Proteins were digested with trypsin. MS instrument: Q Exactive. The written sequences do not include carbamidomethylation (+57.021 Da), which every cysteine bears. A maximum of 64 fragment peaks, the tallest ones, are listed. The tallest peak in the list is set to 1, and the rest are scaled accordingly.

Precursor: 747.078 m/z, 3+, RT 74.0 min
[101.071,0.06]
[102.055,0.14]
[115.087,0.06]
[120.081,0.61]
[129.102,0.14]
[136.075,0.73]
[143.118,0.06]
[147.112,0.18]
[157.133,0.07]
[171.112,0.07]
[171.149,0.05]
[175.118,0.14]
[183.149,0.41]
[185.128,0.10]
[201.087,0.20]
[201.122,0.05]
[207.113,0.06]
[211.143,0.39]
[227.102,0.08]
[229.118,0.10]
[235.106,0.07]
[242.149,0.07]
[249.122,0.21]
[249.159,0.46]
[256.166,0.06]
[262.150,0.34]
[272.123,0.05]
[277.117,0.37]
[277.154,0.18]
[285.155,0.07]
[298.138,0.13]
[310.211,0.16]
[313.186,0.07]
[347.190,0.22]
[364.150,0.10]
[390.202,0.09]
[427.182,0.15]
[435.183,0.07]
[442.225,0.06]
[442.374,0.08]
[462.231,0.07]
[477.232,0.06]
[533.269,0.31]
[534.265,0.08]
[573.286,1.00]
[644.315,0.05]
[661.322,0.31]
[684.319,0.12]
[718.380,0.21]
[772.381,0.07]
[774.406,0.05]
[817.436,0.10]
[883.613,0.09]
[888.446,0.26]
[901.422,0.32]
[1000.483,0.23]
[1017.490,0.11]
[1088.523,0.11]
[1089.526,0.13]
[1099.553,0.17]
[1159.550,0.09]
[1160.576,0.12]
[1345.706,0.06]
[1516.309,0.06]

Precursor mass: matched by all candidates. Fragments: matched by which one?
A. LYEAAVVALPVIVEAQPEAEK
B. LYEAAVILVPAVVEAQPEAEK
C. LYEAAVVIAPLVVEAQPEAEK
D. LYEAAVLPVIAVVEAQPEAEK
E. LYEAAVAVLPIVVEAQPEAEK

Option E, LYEAAVAVLPIVVEAQPEAEK.

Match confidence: 99%
Assigned peaks: y5 at 573.286, Imm-Y at 136.075, a2 at 249.159, y8 at 901.422, y9 at 1000.483, y3 at 347.190, b7 at 718.380, b2 at 277.154, y1 at 147.112, y10 at 1099.553, int. VLP at 310.211, int. PEAE at 427.182, y1-H2O at 129.102, Imm-E at 102.055, int. PEA at 298.138, y6-NH3 at 684.319, int. YEA at 364.150, b8 at 817.436, int. AAVA at 313.186, int. YEAA at 435.183, y7 at 772.381, int. AAV at 242.149, Imm-Q at 101.071, b4 at 477.232, int. EAA at 272.123
Another precursor seems to contribute: FELAYNGVAIAAENLQAAESR (3+), giving y1 at 175.118, y2 at 262.150, b2 at 277.117, b3 at 390.202, y4 at 462.231, y5 at 533.269, y6 at 661.322, y7 at 774.406, y8 at 888.446, y9 at 1017.490, y10 at 1088.523